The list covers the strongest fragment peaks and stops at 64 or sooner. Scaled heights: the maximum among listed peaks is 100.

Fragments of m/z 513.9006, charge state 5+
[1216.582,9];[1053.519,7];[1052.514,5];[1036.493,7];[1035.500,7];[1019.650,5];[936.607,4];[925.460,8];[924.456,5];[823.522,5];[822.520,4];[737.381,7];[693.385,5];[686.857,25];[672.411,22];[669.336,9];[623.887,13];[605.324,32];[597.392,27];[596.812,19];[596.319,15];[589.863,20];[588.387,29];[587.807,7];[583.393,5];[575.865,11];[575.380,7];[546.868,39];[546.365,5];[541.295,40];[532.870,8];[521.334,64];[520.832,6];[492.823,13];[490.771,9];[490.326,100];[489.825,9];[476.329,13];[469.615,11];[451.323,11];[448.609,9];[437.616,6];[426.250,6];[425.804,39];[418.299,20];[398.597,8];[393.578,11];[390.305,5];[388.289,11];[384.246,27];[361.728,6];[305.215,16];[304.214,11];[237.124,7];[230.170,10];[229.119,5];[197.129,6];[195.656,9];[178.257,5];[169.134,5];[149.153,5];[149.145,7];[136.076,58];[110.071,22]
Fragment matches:
451.323 y1 +K[TMTpro]
304.214 y2^2+ +R
361.728 y3^2+ +D
426.250 y4^2+ +E
490.771 y5^2+ +E
541.295 y6^2+ +T
605.324 y7^2+ +Q
686.857 y8^2+ +Y
737.381 y9^2+ +T
418.299 b1 +[TMTpro]-I
425.804 b2^2+ +K[TMTpro]
490.326 b3^2+ +E
546.868 b4^2+ +L
597.392 b5^2+ +T
596.319 y7-H2O^2+
596.812 y7-NH3^2+
588.387 b5-H2O^2+
390.305 a1
136.076 immonium Y
305.215 intact tag
Candidate sequences: {"[TMTpro]-IK[TMTpro]ELTYQTEEDRK[TMTpro]": "firm, 99%"}
Modified residues: a TMTpro tag on the N-terminus, a TMTpro tag on K2 and a TMTpro tag on K13; Molecular formula: C95[13C]21H192N22[15N]6O35; Share of listed intensity explained: 54%; Cleavages seen: 12 of 12; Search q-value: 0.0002; From protein: Myosin-7 (Myh7, Q91Z83); Location: 1847-1859; Neutral mass: 2564.467 Da

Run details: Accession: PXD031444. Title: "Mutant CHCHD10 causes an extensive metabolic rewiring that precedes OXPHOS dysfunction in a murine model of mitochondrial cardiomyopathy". Sample: Mus musculus. Sample details: material: heart. The digesting enzyme was trypsin. The spectra come from Orbitrap Fusion Lumos, and fragmentation was by HCD.